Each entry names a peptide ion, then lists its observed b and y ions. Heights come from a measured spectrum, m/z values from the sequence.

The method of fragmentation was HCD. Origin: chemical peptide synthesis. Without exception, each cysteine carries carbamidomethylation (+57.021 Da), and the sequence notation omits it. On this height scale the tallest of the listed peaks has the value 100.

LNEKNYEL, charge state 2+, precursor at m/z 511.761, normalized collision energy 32
132.102 100 y1
228.134 45 b2
261.145 5 y2
357.177 16 b3
381.693 2 b6²⁺
398.198 1 y6²⁺
424.208 5 y3
446.214 3 b7²⁺
485.272 10 b4
538.251 3 y4
599.315 27 b5
666.346 23 y5
762.378 32 b6
795.388 27 y6
891.421 25 b7
909.431 32 y7

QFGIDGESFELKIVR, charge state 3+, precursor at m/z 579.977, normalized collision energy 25
276.134 5 b2
314.729 2 y5²⁺
387.271 2 y3
496.300 10 y8²⁺
515.366 2 y4
560.822 3 y9²⁺
589.332 39 y10²⁺
628.450 3 y5
646.846 100 y11²⁺
703.388 6 y12²⁺
731.899 42 y13²⁺
757.493 2 y6
805.433 5 y14²⁺
991.594 2 y8

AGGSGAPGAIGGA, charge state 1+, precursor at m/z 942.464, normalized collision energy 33
147.076 1 y2
204.098 5 y3
273.119 2 b4
317.182 8 y4
330.141 7 b5
388.219 3 y5
401.178 11 b6
445.241 2 y6
498.231 4 b7
542.293 100 y7
555.252 6 b8
613.330 4 y8
626.289 16 b9
739.373 5 b10
796.395 1 b11

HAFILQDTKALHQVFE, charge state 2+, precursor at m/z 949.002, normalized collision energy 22
148.060 8 y1
209.103 32 b2
356.172 13 b3
469.256 25 b4
522.256 12 y4
582.340 17 b5
659.315 20 y5
710.398 10 b6
752.407 41 b13²⁺
801.941 100 b14²⁺
825.425 19 b7
843.436 11 y7
844.954 18 y14²⁺
875.475 71 b15²⁺
1054.568 8 b9
1072.579 18 y9
1187.605 8 y10
1315.664 11 y11
1375.748 11 b12
1428.748 15 y12
1541.832 7 y13